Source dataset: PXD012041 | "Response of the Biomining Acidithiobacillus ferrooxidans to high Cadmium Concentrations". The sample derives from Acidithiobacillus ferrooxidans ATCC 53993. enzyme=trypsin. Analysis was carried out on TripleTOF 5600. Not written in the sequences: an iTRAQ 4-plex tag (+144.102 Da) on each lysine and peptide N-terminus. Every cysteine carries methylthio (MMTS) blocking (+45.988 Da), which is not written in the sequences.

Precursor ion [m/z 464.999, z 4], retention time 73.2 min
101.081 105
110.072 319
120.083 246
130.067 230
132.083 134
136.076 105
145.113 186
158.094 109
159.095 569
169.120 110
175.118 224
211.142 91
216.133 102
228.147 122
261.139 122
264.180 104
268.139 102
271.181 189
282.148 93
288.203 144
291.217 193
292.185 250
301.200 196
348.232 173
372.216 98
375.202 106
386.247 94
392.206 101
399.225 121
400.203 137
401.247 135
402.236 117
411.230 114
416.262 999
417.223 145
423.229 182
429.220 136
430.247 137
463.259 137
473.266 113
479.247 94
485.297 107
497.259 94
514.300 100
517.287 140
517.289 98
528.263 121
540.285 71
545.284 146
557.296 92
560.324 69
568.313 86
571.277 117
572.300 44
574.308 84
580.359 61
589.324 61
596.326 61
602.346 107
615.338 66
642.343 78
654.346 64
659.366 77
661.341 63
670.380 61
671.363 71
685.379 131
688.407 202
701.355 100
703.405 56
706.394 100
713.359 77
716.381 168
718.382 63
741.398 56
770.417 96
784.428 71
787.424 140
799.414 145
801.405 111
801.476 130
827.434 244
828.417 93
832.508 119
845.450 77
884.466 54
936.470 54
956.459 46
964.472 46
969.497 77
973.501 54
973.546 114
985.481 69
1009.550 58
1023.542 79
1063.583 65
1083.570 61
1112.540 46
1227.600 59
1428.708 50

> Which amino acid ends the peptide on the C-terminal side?
R, arginine.

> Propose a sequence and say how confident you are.
FHPYRQPAGGWGALR (99%)

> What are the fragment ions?
y1 +R 175.12
y2 +L 288.20
y4 +GA 416.26
y5 +W 602.35
y6 +G 659.37
y7 +G 716.38
y8 +A 787.42
y9 +P 884.47
y14⁴⁺ 392.21
b5 845.45
b5²⁺ 423.23
b6 +Q 973.50
y1-NH3 158.09
y2-NH3 271.18
y6-NH3 642.34
b2-H2O 411.23
b5-H2O 827.43
b5-NH3 828.42
a1 264.18
a2 401.25
internal PYR 417.22
internal PYRQ 545.28
imm. H 110.07
imm. F 120.08
imm. Y 136.08